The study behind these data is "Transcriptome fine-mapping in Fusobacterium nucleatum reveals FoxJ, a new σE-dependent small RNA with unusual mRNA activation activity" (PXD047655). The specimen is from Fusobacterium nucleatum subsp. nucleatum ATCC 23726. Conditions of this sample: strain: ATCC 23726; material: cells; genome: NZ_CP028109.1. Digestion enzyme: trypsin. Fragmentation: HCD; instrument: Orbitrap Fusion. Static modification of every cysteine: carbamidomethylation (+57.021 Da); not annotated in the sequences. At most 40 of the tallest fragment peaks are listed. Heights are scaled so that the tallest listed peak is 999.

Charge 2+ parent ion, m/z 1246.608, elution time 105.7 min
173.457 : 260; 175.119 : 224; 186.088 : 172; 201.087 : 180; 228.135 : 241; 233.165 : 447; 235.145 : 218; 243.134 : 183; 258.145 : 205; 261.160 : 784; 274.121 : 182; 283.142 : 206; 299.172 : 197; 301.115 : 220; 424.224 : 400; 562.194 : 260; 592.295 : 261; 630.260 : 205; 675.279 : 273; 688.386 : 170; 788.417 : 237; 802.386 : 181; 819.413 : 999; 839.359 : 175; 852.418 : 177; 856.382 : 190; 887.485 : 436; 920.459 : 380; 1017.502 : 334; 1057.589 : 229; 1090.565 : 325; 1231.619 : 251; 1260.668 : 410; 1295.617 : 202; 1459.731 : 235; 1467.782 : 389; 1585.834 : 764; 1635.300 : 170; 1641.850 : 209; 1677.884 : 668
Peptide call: AEANDVANAILDGTDAVM[+15.9949]LSGETAK 40% or AEANDVANAIIDGTDAVM[+15.9949]LSGETAK 15% or other 45%
These differ only by I and L, which have the same mass.
Measured neutral mass: 2491.201 Da
Identified fragments for the first candidate: 592.295 (y6), 852.418 (y8), 1295.617 (y13), 201.087 (b2), 856.382 (b9), 788.417 (y8-64), 887.485 (y9-64), 1231.619 (y13-64), 1459.731 (y15-64), 839.359 (b9-17)